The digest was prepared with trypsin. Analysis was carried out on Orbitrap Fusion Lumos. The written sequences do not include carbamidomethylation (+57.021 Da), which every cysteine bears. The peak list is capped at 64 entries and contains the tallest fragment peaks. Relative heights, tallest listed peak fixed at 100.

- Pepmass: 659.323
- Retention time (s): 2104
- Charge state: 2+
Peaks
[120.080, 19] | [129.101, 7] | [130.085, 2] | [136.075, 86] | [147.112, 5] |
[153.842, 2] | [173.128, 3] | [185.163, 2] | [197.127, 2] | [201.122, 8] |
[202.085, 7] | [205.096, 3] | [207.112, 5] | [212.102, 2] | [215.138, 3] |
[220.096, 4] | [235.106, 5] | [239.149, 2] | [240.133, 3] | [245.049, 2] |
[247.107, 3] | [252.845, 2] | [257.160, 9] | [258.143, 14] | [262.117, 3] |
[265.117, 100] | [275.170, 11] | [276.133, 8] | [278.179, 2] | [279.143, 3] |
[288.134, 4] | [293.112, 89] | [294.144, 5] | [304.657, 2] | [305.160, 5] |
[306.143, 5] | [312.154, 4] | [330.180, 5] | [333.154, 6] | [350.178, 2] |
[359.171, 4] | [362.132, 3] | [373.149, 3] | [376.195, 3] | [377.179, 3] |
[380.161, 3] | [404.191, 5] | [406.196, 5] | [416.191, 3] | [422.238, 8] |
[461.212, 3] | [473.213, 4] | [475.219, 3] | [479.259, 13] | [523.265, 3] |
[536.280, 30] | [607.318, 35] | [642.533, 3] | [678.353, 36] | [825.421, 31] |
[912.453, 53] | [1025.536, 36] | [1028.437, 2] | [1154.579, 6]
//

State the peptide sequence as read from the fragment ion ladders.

The precursor ion (m/z 659.323, charge 2+) has a neutral mass of 1316.631 Da.

The y series goes from the C-terminus, and its starting value is water plus a proton (19.018):
y1 147.112: +128.094 = K
y2 275.170: +128.058 = Q
y3 422.238: +147.068 = F
y4 479.259: +57.021 = G
y5 536.280: +57.021 = G
y6 607.318: +71.038 = A
y7 678.353: +71.035 = A
y8 825.421: +147.068 = F
y9 912.453: +87.032 = S
y10 1025.536: +113.083 = L/I
y11 1154.579: +129.043 = E
Last y ion to MH+: 163.06 = Y

Series: b; read from: N-terminus; start: a proton (1.007):
b2 293.112: +292.105 = possibly E + Y (order not shown)
b3 406.196: +113.084 = L/I

Peptide matched to the spectrum: YELSFAAGGFQK, computed mass 1316.640 Da. These steps cannot tell L from I.

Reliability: very strong
Annotation: 147.112 = y1, 275.170 = y2, 422.238 = y3, 479.259 = y4, 536.280 = y5, 607.318 = y6, 678.353 = y7, 825.421 = y8, 912.453 = y9, 1025.536 = y10, 1154.579 = y11, 293.112 = b2, 406.196 = b3, 129.101 = y1-H2O, 130.085 = y1-NH3, 257.160 = y2-H2O, 258.143 = y2-NH3, 475.219 = b4-H2O, 265.117 = a2, 173.128 = internal LS-CO, 201.122 = internal LS, 205.096 = internal GF, 207.112 = internal SF-CO, 235.106 = internal SF, 262.117 = internal GGF, 276.133 = internal FQ, 288.134 = internal SFA-H2O, 306.143 = internal SFA, 333.154 = internal GFQ, 377.179 = internal SFAA, 120.080 = Imm-F, 136.075 = Imm-Y